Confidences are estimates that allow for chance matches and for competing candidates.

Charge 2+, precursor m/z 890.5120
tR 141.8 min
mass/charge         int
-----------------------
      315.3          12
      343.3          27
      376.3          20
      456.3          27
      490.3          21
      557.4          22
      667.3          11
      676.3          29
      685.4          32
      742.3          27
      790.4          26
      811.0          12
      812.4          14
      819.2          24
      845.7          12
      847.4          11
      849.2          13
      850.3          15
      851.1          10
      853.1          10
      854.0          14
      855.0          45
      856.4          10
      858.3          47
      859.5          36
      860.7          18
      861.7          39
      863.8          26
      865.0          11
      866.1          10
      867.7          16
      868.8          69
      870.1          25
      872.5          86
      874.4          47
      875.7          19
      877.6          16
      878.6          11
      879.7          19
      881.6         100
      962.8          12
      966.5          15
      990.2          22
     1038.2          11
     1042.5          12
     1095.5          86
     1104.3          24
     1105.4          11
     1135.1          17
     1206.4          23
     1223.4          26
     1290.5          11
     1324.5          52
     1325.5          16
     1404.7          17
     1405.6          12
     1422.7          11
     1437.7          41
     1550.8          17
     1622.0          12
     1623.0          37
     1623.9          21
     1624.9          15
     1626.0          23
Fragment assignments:
376.3  y(1) +K(tmt)
490.3  y(2) +N
676.3  y(3) +W
790.4  y(4) +N
1095.5  y(7) +GFT
1324.5  y(9) +TQ
1437.7  y(10) +L
343.3  b(1) +(tmt)-L
456.3  b(2) +L
557.4  b(3) +T
685.4  b(4) +Q
742.3  b(5) +G
1404.7  b(10)
667.3  b(4)-H2O
315.3  a(1)
881.6  prec-H2O^2
1325.5  y(9)+i
1405.6  b(10)+i
Call: (tmt)-LLTQGFTNWNK(tmt) - near certain, 99%
Calculated mass: 1779.0085 Da | Mass error: +0.5 ppm | Bond coverage: 9 of 10 | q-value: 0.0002 | Organism: Homo sapiens | Precursor neutral mass: 1779.009 Da | Order not shown by the fragments: F6-T7

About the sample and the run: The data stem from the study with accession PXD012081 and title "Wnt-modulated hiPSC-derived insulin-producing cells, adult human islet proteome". In terms of species, the sample is from Homo sapiens. Conditions of this sample: run type: fraction series; material: hiPSC-derived pancreatic endocrine cells and adult pancreatic islets (mixed in TMT pool); extract: basic pH reversed-phase peptide fraction. Protein digestion was performed with trypsin. The fragmentation method was CID, and the measurements were made on Orbitrap Fusion. Fragments were measured at unit resolution, so match them within 0.5 m/z.